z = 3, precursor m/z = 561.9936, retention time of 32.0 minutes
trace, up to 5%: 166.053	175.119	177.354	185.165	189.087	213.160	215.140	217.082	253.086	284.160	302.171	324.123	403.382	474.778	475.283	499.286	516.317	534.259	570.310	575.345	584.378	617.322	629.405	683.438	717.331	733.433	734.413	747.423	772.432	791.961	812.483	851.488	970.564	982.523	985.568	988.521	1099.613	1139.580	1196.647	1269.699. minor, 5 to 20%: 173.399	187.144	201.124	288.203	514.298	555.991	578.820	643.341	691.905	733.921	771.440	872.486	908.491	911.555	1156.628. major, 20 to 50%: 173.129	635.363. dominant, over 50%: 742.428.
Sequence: TVTLIGNLTKEPELR, confident, 99%
Modified residues: none
Calculated monoisotopic mass: 1682.9567 Da
Share of listed intensity explained: 74%
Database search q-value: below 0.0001
Source protein: Single-stranded DNA-binding protein (ssb, A0A0D8FW67)
Protein positions: 6-20
Species: Ferrimicrobium acidiphilum
Neutral mass: 1682.959 Da
Termini: one end was not made by the enzyme
Order not fixed by the main ion series: P12-E13
Fragment ions: y13++ at 742.428, a2 at 173.129, y11++ at 635.363, y12++ at 691.905, b2 at 201.124, y10++ at 578.820, y4 at 514.298, y10 at 1156.628, y7 at 872.486, y2 at 288.203, y5 at 643.341, precursor-H2O+++ at 555.991, int TL-CO at 187.144, y6 at 771.440, y13-NH3++ at 733.921, int TL at 215.140, b8 at 812.483, y8 at 985.568, y14++ at 791.961, b3 at 302.171, b3-H2O at 284.160, y9 at 1099.613, y10-NH3++ at 570.310, y1 at 175.119

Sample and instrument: Organism of origin: Ferrimicrobium acidiphilum DSM 19497. The sample: run type: fraction series; strain: DSM 19497; material: cells; fraction: basic reverse phase fraction 11. Enzyme: trypsin. Which instrument and fragmentation? Orbitrap Fusion and HCD.